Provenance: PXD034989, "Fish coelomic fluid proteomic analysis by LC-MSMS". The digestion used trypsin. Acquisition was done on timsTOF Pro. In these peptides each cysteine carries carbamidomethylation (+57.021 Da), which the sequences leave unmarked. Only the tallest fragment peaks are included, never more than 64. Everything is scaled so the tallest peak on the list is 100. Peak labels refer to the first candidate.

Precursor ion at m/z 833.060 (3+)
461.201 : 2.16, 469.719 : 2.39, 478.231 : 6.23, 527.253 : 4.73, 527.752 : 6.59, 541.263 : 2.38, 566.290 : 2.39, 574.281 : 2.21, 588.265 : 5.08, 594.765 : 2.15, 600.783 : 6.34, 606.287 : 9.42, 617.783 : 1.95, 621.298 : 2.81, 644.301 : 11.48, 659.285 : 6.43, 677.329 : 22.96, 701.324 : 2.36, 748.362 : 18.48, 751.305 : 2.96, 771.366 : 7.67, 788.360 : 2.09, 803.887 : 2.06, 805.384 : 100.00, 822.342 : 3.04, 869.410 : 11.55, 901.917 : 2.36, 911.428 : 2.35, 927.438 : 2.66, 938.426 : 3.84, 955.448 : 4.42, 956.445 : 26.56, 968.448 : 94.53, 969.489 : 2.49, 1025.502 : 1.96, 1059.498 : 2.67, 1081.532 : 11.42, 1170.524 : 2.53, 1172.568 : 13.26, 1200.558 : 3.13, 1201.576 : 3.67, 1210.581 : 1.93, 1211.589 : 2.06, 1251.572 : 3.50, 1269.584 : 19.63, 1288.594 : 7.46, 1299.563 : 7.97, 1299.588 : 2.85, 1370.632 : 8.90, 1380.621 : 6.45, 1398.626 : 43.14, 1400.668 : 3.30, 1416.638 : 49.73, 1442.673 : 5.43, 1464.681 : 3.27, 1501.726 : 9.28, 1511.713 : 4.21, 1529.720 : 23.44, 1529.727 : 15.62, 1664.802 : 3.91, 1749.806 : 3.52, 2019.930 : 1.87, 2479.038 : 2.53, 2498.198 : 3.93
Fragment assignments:
- y4, 478.231
- y5, 606.287
- y6, 677.329
- y7, 748.362
- y8, 805.384
- y9, 968.448
- y10, 1081.532
- y10++, 541.263
- y11, 1210.581
- y14++, 771.366
- b7, 869.410
- b8, 956.445
- b9++, 527.253
- b10, 1200.558
- b10++, 600.783
- b11++, 644.301
- b12, 1416.638
- b13, 1529.727
- b15, 1749.806
- b18, 2019.930
- y4-NH3, 461.201
- y8-NH3, 788.360
- b8-H2O, 938.426
- b8-H2O++, 469.719
- b11-H2O, 1269.584
- b12-H2O, 1398.626
- b13-H2O, 1511.713
- b16-H2O++, 901.917
- a10, 1172.568
- a13, 1501.726
- int PFSEI, 574.281
- y11 isotope, 1211.589
Proposed peptides:
1) VEEVHQFSPFSEIYGAAQMEAK (confidence 0.99)
Chemical formula: C112H165N27O36S
Intensity explained: 78%